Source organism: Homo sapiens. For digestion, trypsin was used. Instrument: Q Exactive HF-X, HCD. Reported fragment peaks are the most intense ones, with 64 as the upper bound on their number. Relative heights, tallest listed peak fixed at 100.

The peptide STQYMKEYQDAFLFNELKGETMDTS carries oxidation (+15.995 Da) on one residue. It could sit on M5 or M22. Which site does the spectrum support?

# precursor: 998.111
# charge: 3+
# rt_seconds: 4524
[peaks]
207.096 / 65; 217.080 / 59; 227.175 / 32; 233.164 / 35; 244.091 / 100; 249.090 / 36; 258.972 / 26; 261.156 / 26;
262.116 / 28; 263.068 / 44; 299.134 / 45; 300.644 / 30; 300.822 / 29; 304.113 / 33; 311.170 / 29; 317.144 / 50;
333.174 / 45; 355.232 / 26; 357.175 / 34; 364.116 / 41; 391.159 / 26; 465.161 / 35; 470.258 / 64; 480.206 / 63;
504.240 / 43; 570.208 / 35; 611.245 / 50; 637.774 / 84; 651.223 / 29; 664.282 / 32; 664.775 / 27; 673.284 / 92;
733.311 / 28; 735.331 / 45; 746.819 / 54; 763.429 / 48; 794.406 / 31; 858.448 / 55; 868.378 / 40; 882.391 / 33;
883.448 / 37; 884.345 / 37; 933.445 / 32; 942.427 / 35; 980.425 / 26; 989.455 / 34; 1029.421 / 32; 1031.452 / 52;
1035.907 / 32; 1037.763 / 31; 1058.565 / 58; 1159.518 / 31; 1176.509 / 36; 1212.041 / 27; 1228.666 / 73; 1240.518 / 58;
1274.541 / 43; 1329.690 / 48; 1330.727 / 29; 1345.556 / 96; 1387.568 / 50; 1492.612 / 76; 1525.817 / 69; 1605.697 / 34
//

Position of the modification: M22. Written out: STQYMKEYQDAFLFNELKGETM(+15.99)DTS. b10²⁺ at 637.774, b11²⁺ at 673.284 and b11 at 1345.556 can be explained by M22 but not by M5.

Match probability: 99%
Assigned peaks:
- 207.096: y2
- 570.208: y5
- 884.345: y8
- 1240.518: y11
- 1387.568: y12
- 317.144: b3
- 480.206: b4
- 611.245: b5
- 868.378: b7
- 1031.452: b8
- 1159.518: b9
- 1274.541: b10
- 637.774: b10²⁺
- 1345.556: b11
- 673.284: b11²⁺
- 1492.612: b12
- 746.819: b12²⁺
- 1605.697: b13
- 1212.041: b20²⁺
- 304.113: y3-H2O
- 933.445: y9-CH4SO
- 980.425: y9-NH3
- 299.134: b3-H2O
- 664.282: b11-H2O²⁺
- 664.775: b11-NH3²⁺
- 989.455: b16-H2O²⁺
- 217.080: int(DT)
- 233.164: int(FL-CO)
- 244.091: int(QD)
- 249.090: int(TM(+15.99))
- 261.156: int(FL)
- 262.116: int(FN)
- 263.068: int(M(+15.99)D)
- 357.175: int(NEL)
- 364.116: int(TM(+15.99)D)
- 391.159: int(FNE)
- 465.161: int(TM(+15.99)DT)
- 504.240: int(LFNE)